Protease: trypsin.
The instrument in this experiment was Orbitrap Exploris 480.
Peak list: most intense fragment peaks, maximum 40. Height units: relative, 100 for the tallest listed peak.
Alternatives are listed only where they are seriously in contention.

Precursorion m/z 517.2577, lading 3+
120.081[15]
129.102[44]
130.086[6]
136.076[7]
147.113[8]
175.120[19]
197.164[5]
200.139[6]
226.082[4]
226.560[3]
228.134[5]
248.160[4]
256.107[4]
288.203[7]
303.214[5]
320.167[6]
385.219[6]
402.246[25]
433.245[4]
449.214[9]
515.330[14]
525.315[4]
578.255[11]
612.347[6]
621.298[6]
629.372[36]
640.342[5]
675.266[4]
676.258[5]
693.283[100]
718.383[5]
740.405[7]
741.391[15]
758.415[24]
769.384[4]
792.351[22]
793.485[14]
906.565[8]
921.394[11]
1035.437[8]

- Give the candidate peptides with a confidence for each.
    RYEEDVENINLR	near certain

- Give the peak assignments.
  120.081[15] unknown
129.102[44] unknown
130.086[6] unknown
136.076[7] imm. Y
147.113[8] unknown
175.120[19] y1
197.164[5] unknown
200.139[6] internal-NI-CO
226.082[4] unknown
226.560[3] unknown
228.134[5] internal-NI
248.160[4] unknown
256.107[4] unknown
288.203[7] y2
303.214[5] unknown
320.167[6] unknown
385.219[6] y3-NH3
402.246[25] y3
433.245[4] unknown
449.214[9] b3
515.330[14] y4
525.315[4] unknown
578.255[11] b4
612.347[6] y5-NH3
621.298[6] unknown
629.372[36] y5
640.342[5] unknown
675.266[4] b5-H2O
676.258[5] b5-NH3
693.283[100] b5
718.383[5] unknown
740.405[7] y6-H2O
741.391[15] y6-NH3
758.415[24] y6
769.384[4] unknown
792.351[22] b6
793.485[14] unknown
906.565[8] unknown
921.394[11] b7
1035.437[8] b8